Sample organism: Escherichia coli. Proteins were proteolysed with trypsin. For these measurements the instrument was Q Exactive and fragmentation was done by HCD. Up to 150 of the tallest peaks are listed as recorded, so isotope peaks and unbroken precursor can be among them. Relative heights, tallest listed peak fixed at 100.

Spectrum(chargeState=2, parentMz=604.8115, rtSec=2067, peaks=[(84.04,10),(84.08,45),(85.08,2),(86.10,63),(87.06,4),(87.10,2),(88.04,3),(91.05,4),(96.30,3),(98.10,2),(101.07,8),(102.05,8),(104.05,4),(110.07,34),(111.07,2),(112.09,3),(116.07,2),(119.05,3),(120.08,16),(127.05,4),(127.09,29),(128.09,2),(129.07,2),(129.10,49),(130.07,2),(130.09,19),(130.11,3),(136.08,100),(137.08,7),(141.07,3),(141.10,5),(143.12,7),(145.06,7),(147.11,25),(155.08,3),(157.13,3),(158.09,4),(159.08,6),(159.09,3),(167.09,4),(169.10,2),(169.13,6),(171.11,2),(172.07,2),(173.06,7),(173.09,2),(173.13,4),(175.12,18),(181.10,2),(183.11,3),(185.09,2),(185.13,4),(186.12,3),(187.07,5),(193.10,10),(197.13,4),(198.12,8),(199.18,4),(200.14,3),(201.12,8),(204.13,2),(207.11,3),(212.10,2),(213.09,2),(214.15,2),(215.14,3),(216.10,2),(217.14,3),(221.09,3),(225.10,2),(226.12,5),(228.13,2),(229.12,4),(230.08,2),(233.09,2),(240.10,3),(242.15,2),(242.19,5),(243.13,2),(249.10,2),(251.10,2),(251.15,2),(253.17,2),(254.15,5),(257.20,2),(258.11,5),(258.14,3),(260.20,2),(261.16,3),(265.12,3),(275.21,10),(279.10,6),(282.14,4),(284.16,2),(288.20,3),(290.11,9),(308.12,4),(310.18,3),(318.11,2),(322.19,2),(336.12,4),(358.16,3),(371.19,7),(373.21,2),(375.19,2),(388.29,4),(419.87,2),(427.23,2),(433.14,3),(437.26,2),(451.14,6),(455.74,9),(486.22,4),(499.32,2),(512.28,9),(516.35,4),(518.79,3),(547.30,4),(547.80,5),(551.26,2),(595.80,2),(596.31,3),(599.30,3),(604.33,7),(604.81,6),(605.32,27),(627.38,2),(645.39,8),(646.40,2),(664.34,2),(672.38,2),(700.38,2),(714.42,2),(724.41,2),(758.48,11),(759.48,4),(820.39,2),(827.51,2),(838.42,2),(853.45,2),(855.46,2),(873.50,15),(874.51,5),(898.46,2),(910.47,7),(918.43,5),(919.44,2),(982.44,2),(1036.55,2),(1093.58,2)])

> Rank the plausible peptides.
N(deam)GYDLEQLKK
Conf.: 0.99
Close rivals: none in contention

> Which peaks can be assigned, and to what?
84.04	imm. E-H2O
84.08	imm. K-NH3
85.08	imm. K-NH3 13C
86.10	imm. L/I
87.10	imm. L/I 13C
88.04	a1
101.07	imm. Q
102.05	imm. E
129.10	y1-H2O
130.09	y1-NH3
130.11	y1-H2O 13C
136.08	imm. Y
137.08	imm. Y 13C
145.06	a2
147.11	y1
173.06	b2
257.20	y2-H2O
275.21	y2
308.12	a3
318.11	b3-H2O
336.12	b3
358.16	internal-DLE
371.19	internal-LEQ
388.29	y3
433.14	b4-H2O
437.26	y7^2
451.14	b4
486.22	internal-DLEQ
499.32	y4-NH3
516.35	y4
518.79	y8^2
547.30	y9^2
547.80	y9^2 13C
595.80	prec-H2O^2
596.31	prec-H2O^2 13C
604.81	prec^2
627.38	y5-H2O
645.39	y5
646.40	y5 13C
758.48	y6
759.48	y6 13C
873.50	y7
874.51	y7 13C

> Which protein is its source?
Imidazole glycerol phosphate synthase subunit HisF (hisF, P60665), residues 186 to 195.